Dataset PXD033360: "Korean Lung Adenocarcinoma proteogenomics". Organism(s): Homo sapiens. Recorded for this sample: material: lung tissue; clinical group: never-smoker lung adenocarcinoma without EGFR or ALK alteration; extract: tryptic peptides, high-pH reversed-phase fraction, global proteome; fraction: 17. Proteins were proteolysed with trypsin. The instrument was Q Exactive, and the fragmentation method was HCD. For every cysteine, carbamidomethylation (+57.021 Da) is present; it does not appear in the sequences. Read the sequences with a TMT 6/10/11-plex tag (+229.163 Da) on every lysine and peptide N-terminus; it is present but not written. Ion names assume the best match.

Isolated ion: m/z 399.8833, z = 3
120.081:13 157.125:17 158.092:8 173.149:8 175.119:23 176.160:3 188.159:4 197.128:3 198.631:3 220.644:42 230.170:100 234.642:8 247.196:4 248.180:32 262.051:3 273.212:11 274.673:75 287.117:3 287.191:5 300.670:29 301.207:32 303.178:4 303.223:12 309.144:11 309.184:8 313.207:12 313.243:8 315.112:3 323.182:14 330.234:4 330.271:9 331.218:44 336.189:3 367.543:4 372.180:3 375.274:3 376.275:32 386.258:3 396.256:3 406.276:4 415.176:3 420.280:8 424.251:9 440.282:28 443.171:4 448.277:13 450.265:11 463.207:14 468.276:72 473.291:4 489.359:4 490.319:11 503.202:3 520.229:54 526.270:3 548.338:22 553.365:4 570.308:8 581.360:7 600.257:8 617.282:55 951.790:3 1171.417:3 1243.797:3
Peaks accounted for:
y1 175.119
y3 303.178
y4 463.207
y5 520.229
y6 617.282
y6^2 309.144
b1 331.218
b2 468.276
b2^2 234.642
b3 581.360
y1-NH3 158.092
y5-NH3 503.202
y6-NH3 600.257
b2-H2O 450.265
a1 303.223
a2 440.282
a3 553.365
PGC internal 315.112
PGCGA internal 443.171
intact tag 230.170
Rank 1: THLPGCGAR
Match confidence: 99%
PTMs: only the fixed ones
Theoretical neutral mass: 1196.6287 Da
Backbone bonds with an ion: 7 of 8
Source protein: Cadherin EGF LAG seven-pass G-type receptor 1 (CELSR1, Q9NYQ6)
Observed mass: 1196.628 Da
Order taken from the database: G7-A8